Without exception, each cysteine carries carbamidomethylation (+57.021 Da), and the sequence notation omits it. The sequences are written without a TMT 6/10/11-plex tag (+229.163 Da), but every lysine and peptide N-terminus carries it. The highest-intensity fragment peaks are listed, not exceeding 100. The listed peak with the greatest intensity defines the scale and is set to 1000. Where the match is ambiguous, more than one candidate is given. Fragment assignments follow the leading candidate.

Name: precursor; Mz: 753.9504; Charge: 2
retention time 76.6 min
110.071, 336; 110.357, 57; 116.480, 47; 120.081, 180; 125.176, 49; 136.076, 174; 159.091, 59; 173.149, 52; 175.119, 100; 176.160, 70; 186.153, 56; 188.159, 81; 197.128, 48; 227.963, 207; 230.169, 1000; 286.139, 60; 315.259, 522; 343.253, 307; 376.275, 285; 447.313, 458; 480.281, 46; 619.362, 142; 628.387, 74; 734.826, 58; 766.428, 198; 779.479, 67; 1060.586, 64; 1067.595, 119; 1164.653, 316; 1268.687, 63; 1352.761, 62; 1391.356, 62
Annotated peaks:
ion	m/z
y1	376.28
y2	447.31
y4	619.36
y5	766.43
y8	1067.60
y9	1164.65
b1	343.25
b4	628.39
b8	1060.59
a1	315.26
int. PTS	286.14
imm. F	120.08
tag ion	230.17
Candidate: LPTSLFGDAK (prob. 99%)
Theoretical neutral mass: 1505.8859 Da | Precursor mass error: +0.2 ppm | Share of listed intensity explained: 69% | Backbone bonds with an ion: 7 of 9 | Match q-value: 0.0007 | From protein: Adipose-secreted signaling protein (Dmel\CG6983, Q9VSK4) | Location: 61-70 | Organism: Drosophila melanogaster | Measured neutral mass: 1505.886 Da | Residues whose order the peaks leave open: T3-S4, G7-D8

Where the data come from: The material is from Drosophila melanogaster. The sample: material: embryos; time: 18-24 h after egg laying; extract: anti-HA immunoprecipitation; mixed conditions: BRWD3-HA IP and Oregon-R control IP, 3 replicates each. Enzyme: trypsin. Fragmentation was carried out by HCD, with Orbitrap Fusion as the instrument.